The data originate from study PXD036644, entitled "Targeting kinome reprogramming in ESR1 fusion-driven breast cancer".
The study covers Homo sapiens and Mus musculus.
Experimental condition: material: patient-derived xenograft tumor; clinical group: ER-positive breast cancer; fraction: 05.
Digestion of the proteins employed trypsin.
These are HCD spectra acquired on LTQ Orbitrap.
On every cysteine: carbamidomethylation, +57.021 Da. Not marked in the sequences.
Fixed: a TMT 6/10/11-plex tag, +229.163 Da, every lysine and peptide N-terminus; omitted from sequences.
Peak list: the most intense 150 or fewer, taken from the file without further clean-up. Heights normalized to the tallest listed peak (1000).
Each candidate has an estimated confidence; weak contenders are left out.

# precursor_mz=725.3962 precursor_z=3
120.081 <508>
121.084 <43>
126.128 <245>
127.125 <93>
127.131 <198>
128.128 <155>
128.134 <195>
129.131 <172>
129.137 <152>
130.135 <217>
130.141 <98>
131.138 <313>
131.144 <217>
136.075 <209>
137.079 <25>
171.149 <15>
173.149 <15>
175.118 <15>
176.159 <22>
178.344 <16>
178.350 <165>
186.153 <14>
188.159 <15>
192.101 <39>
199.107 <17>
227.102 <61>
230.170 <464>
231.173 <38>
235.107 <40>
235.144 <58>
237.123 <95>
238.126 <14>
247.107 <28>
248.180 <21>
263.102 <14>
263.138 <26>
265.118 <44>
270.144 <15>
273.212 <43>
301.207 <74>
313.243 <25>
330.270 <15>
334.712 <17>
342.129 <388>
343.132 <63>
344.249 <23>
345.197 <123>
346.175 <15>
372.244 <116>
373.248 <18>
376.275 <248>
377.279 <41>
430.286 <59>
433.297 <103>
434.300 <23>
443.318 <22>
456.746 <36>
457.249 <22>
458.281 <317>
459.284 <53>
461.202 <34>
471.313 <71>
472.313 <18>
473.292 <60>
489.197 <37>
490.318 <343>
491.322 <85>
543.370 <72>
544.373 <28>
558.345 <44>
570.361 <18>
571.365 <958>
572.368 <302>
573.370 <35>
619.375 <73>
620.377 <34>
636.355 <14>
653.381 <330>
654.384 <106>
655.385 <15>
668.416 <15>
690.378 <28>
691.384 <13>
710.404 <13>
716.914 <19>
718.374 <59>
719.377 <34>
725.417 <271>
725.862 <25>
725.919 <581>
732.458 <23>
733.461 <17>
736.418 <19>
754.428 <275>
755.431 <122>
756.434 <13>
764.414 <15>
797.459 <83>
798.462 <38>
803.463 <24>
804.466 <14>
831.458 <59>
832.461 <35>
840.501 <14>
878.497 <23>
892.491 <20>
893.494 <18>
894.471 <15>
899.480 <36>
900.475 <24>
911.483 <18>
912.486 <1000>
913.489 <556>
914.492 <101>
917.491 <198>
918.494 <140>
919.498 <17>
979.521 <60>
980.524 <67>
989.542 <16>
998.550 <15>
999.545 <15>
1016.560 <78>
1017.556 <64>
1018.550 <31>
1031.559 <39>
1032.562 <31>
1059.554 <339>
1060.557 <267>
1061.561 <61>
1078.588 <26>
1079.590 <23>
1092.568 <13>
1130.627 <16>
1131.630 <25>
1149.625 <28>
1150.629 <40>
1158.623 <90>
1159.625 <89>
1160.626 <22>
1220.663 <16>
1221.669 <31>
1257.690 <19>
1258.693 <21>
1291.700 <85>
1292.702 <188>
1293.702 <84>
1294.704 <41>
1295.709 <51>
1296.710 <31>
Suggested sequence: DLLPEDFVVYTYNK, 0.99
Modifications: only the fixed ones
Elemental formula: C97[13C]8H158N18[15N]2O29
Calculated mass: 2173.1713 Da
Precursor error: -2.1 ppm
Explained intensity: 77%
Backbone bonds with an ion: 13 of 13
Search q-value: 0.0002
Protein: Disintegrin and metalloproteinase domain-containing protein 9 (ADAM9, Q13443)
Species: Homo sapiens
Neutral mass: 2173.167 Da
Annotation: imm(F) = 120.081, imm(F) 13C = 121.084, tag reporter = 126.128, tag reporter = 127.125, tag reporter = 127.131, tag reporter = 128.128, tag reporter = 128.134, tag reporter = 129.131, tag reporter = 129.137, tag reporter = 130.135, tag reporter = 130.141, tag reporter = 131.138, tag reporter = 131.144, imm(Y) = 136.075, imm(Y) 13C = 137.079, int PE-CO = 199.107, int PE = 227.102, cleaved tag = 230.170, cleaved tag 13C = 231.173, int DF-CO = 235.107, int VY-CO = 235.144, int YT-CO = 237.123, int YT-CO 13C = 238.126, int YT-H2O = 247.107, int DF = 263.102, int VY = 263.138, int YT = 265.118, int PED = 342.129, int PED 13C = 343.132, b1 = 345.197, y1 = 376.275, y1 13C = 377.279, a2 = 430.286, b2 = 458.281, b2 13C = 459.284, y2-NH3 = 473.292, int PEDF = 489.197, y2 = 490.318, y2 13C = 491.322, a3 = 543.370, a3 13C = 544.373, b3 = 571.365, b3 13C = 572.368, b3 13C2 = 573.370, y3-NH3 = 636.355, y3 = 653.381, y3 13C = 654.384, y3 13C2 = 655.385, b4 = 668.416, y4-H2O = 736.418, y4 = 754.428, y4 13C = 755.431, y4 13C2 = 756.434, b5 = 797.459, b5 13C = 798.462, b6-H2O = 894.471, y5-H2O = 899.480, b6 = 912.486, b6 13C = 913.489, b6 13C2 = 914.492, y5 = 917.491, y5 13C = 918.494, y5 13C2 = 919.498, y6-H2O = 998.550, y6-H2O 13C = 999.545, y6 = 1016.560, y6 13C = 1017.556, a7 = 1031.559, a7 13C = 1032.562, b7 = 1059.554, b7 13C = 1060.557, b7 13C2 = 1061.561, a8 = 1130.627, b8 = 1158.623, b8 13C = 1159.625, b8 13C2 = 1160.626, b9 = 1257.690, b9 13C = 1258.693
Further peaks fit a co-eluting peptide: AAVSCLWGK, 2+, precursor 725.41. Ions: b2 = 372.244, y2 = 433.297, b3 = 471.313, b4 = 558.345, y3 = 619.375, b5 = 718.374, y4 = 732.458, b6 = 831.458, y5 = 892.491, y6 = 979.521, y7 = 1078.588, y8 = 1149.625